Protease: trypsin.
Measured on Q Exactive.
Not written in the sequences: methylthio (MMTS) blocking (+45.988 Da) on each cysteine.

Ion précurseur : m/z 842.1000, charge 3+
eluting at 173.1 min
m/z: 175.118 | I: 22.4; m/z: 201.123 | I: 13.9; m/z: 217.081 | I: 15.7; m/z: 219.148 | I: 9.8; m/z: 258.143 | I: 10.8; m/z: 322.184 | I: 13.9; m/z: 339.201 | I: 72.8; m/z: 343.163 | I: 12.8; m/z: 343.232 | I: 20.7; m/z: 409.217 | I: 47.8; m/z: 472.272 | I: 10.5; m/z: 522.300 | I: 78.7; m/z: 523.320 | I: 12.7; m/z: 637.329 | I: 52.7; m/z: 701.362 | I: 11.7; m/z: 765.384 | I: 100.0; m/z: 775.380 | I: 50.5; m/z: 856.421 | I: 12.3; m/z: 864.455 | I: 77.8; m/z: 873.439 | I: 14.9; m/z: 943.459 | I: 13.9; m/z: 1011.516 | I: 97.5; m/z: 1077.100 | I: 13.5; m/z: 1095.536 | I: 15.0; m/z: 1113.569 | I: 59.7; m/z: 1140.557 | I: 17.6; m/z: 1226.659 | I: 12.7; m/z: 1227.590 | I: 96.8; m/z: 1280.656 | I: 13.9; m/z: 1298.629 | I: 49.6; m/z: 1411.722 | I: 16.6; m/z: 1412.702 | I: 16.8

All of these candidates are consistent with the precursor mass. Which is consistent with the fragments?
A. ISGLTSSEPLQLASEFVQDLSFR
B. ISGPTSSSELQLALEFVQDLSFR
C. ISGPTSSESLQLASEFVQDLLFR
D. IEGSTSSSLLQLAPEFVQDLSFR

Best fit: A
Number of matched b and y ions: 18 for A, 11 for B, 4 for C and 9 for D.

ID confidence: 99%
Fragment assignments: y1 (175.118) | b2 (201.123) | SE internal (217.081) | b3 (258.143) | y2 (322.184) | PLQ internal (339.201) | y3 (409.217) | b5 (472.272) | y4 (522.300) | PLQLA internal (523.320) | y5 (637.329) | y6 (765.384) | b8 (775.380) | y7 (864.455) | y8 (1011.516) | b11 (1113.569) | y9 (1140.557) | b12 (1226.659) | y10 (1227.590) | b13-NH3 (1280.656) | y11 (1298.629) | y12 (1411.722)